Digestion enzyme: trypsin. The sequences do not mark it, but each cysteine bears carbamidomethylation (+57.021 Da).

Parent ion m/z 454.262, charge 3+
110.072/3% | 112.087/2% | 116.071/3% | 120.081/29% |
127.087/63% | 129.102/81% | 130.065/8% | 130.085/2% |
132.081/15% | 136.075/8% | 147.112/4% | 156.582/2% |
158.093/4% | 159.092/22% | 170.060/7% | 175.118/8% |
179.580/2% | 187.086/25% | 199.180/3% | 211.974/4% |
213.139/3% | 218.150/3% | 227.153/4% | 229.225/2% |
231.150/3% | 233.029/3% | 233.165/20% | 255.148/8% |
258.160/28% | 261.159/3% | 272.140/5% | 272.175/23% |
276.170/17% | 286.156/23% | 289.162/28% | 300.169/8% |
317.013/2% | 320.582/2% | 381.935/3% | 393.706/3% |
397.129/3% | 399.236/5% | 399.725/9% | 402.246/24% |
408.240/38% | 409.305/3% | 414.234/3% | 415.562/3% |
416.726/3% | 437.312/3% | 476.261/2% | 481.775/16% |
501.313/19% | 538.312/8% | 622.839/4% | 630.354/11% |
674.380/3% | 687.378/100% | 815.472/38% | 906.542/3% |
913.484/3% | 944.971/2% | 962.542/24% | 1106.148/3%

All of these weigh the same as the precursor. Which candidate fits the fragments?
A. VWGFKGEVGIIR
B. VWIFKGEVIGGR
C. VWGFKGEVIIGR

VWIFKGEVIGGR (B). The b and y ions that match come to 3 for A, 13 for B and 3 for C.

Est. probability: 98%
Fragment ions: 175.118 y1, 289.162 y3, 402.246 y4, 501.313 y5, 630.354 y6, 687.378 y7, 815.472 y8, 408.240 y8^2+, 962.542 y9, 481.775 y9^2+, 538.312 y10^2+, 286.156 b2, 399.236 b3, 158.093 y1-NH3, 399.725 y8-NH3^2+, 622.839 y11-NH3^2+, 258.160 a2, 233.165 int. IF-CO, 261.159 int. IF, 272.175 int. WI-CO, 276.170 int. FK, 300.169 int. WI, 414.234 int. KGEV, 112.087 R-NH3 immonium, 120.081 F immonium, 159.092 W immonium